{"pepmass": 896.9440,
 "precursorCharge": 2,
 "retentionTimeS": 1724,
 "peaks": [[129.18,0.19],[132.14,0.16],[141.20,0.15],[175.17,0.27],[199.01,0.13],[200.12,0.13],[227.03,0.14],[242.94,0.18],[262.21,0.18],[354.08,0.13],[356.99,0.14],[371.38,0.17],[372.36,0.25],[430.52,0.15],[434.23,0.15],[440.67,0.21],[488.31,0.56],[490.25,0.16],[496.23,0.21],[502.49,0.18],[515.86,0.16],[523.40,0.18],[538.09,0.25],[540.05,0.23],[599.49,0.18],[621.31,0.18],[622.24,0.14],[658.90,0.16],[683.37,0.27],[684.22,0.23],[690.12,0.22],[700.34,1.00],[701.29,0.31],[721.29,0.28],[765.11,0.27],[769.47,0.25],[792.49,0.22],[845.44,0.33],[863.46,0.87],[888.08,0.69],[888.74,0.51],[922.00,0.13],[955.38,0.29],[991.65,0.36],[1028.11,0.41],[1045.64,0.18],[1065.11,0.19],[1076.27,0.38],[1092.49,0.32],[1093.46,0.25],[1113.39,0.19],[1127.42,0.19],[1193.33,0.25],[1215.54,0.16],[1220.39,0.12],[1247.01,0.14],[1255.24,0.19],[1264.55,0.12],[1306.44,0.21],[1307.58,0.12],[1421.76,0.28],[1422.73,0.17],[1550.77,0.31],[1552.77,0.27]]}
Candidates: {"NQENNTTKYPDIISR": 0.99}
Molecular formula: C75H121N23O28; Calculated monoisotopic mass: 1791.8751 Da; Bond coverage: 9 of 14; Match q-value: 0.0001; Neutral mass: 1791.873 Da
What each peak is: 175.17 y1 | 262.21 y2 | 354.08 b3-H2O | 488.31 y4 | 496.23 y8 2+ | 683.37 y6-NH3 or b6-H2O | 700.34 y6 | 863.46 y7 | 888.08 precursor-H2O 2+ | 888.74 precursor-NH3 2+ | 991.65 y8 | 1092.49 y9 | 1421.76 y12 | 1422.73 y12 isotope | 1550.77 y13

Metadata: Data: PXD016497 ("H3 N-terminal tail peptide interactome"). Sample source (organism): Xenopus laevis. Experimental condition: material: egg extract; extract: biotinylated H3.3 N-terminal tail peptide pull-down, streptavidin beads. The protease used was trypsin. Instrument and fragmentation method: Orbitrap Fusion, HCD. Expect fragment mass errors of up to 0.5 m/z.